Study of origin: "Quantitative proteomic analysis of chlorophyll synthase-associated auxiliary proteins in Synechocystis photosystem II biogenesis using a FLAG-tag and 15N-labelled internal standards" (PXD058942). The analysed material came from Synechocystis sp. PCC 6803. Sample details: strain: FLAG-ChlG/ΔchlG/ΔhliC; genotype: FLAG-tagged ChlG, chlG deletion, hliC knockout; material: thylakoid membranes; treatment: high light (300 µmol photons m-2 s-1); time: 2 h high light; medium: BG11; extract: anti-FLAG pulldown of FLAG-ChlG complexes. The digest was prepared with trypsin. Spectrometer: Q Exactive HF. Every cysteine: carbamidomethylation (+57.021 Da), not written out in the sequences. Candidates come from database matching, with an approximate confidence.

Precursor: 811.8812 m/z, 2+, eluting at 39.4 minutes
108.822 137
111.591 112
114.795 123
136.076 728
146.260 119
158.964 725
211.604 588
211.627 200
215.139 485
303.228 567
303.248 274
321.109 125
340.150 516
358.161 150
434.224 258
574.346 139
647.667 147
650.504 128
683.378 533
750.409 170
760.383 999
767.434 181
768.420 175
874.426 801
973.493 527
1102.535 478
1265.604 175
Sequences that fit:
- ELDYEVNPTQTEGK | 90%
Precursor mass error: +0.4 ppm
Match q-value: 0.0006
Stretches of unproven order: E1-D3, P8-Q10, T11-K14
Fragment annotation:
136.076	immonium Y
215.139	a2+
340.150	b3-H2O+
358.161	b3+
434.224	y4+
760.383	y7+
874.426	y8+
973.493	y9+
1102.535	y10+
1265.604	y11+